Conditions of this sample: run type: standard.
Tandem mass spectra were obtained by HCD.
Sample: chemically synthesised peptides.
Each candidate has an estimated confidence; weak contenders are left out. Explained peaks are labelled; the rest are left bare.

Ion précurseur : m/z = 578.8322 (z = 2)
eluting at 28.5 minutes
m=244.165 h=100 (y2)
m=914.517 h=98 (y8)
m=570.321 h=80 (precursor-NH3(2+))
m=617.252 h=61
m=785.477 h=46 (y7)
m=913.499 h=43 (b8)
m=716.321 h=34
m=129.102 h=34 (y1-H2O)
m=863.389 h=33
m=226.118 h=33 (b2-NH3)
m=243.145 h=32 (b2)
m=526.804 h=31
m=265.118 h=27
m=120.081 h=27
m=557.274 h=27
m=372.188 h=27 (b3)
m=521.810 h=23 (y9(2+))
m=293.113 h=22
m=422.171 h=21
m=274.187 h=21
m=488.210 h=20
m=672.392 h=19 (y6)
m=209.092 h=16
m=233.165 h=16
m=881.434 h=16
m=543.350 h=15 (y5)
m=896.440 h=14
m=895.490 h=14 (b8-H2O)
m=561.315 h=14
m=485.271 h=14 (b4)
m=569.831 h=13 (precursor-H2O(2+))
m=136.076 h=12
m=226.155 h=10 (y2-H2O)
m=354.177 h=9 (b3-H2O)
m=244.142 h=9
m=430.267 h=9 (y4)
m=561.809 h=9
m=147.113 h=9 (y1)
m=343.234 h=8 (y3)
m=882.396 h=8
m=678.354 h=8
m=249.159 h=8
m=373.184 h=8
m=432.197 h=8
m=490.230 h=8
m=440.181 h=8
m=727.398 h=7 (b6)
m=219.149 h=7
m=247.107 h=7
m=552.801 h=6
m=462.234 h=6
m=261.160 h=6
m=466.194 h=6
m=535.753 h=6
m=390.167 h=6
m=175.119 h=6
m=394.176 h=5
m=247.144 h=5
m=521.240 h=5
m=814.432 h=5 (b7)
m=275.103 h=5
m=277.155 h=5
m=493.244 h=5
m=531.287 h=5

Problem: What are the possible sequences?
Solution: NKELELSVPK
Conf.: high